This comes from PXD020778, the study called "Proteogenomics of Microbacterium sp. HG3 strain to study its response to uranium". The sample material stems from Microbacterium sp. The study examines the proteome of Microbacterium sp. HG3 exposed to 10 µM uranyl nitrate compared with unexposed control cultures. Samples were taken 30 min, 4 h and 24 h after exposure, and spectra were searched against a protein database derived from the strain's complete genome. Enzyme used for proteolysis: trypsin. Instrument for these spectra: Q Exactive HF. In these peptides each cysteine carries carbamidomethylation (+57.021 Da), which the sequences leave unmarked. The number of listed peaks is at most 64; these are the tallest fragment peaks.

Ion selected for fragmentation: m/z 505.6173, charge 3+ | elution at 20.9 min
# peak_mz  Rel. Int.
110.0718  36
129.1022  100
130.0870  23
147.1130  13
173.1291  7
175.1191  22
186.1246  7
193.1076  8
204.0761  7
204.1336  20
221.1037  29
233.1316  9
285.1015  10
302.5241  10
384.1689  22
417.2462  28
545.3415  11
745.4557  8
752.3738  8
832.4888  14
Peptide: M(ox)HVLSVSSLKGGVGK
Match probability: 99%
Competing matches: none in contention
Modified residues: oxidation on M1
Formula: C65H115N19O20S
Calculated monoisotopic mass: 1513.8286 Da
Precursor error: +0.9 ppm
Share of listed intensity explained: 84%
Backbone bonds with an ion: 8 of 14
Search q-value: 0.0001
Measured neutral mass: 1513.830 Da
Marked peaks:
110.0718  imm. H
129.1022  y1-H2O
130.0870  y1-NH3
147.1130  y1
186.1246  y2-H2O
204.1336  y2
221.1037  b2-CH4SO
285.1015  b2
384.1689  b3
417.2462  y5
545.3415  y6
745.4557  y8
752.3738  b7-H2O
832.4888  y9